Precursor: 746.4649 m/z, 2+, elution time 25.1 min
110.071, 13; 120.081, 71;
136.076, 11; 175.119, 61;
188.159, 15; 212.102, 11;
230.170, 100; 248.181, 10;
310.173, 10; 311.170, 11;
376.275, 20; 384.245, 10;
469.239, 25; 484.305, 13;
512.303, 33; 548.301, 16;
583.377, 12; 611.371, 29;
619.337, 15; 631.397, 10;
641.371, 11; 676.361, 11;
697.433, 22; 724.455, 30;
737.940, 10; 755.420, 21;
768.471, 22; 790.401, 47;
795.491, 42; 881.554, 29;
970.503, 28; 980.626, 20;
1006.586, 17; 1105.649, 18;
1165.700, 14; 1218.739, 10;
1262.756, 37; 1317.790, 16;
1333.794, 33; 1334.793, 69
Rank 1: [+229.1629]-PGQVIAPGGVLVR (0.99)
Precursor error: +1.1 ppm; Share of listed intensity explained: 50%; Bonds covered: 10 of 12; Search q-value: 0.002; Residues whose order the peaks leave open: P7-G9
Annotation: {"tag ion": 230.170, "y1": 175.119, "b6": 795.491, "b3": 512.303, "b5": 724.455, "b4": 611.371, "y9": 881.554, "y7": 697.433, "y8": 768.471, "y10": 980.626, "b10": 1105.649, "b9": 1006.586, "y12": 1165.700, "a3": 484.305, "a4": 583.377, "int PGG": 212.102, "int PGGV": 311.170, "b2": 384.245, "b11": 1218.739}

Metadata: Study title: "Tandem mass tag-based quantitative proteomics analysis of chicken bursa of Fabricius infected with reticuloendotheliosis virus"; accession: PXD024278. Source species: Gallus gallus. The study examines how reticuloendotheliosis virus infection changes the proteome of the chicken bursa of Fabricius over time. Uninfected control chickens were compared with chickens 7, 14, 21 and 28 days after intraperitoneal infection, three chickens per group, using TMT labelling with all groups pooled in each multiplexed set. Experimental condition: strain: specific-pathogen-free chicken; material: bursa of Fabricius; fraction: 8. Proteolysis was carried out with trypsin. The instrument in this experiment was Q Exactive Plus; ions were fragmented by HCD.